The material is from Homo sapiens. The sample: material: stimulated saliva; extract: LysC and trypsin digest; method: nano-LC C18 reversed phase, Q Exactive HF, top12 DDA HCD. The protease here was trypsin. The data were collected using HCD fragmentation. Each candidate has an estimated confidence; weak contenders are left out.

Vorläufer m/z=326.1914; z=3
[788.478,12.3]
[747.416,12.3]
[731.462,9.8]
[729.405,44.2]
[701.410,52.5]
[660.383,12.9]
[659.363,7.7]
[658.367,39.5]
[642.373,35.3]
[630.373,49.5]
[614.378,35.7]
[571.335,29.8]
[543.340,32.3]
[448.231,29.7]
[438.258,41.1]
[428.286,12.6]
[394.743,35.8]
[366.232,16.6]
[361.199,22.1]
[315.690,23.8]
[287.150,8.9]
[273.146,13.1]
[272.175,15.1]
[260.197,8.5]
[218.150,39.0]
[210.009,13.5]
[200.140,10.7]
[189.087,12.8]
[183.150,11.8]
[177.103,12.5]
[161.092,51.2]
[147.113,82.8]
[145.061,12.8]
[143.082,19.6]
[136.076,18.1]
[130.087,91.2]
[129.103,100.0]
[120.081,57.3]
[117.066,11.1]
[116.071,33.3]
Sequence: TSGFRPIAK (confidence 99%)
Modified residues: none
Elemental formula: C44H73N13O12
Bond coverage: 6 of 8
From protein: Plakophilin-3 (PKP3, Q9Y446)
Neutral mass: 975.552 Da
Peak assignments: y1-H2O at 129.103; y1-NH3 at 130.087; y1 at 147.113; immonium F at 120.081; a2 at 161.092; y8 2+ at 438.258; y2 at 218.150; y7 2+ at 394.743; internal-SGFR at 448.231; internal-GFR at 361.199; y6 2+ at 366.232; b2 at 189.087; y4 at 428.286; y7 at 788.478; y2-H2O at 200.140; y6 at 731.462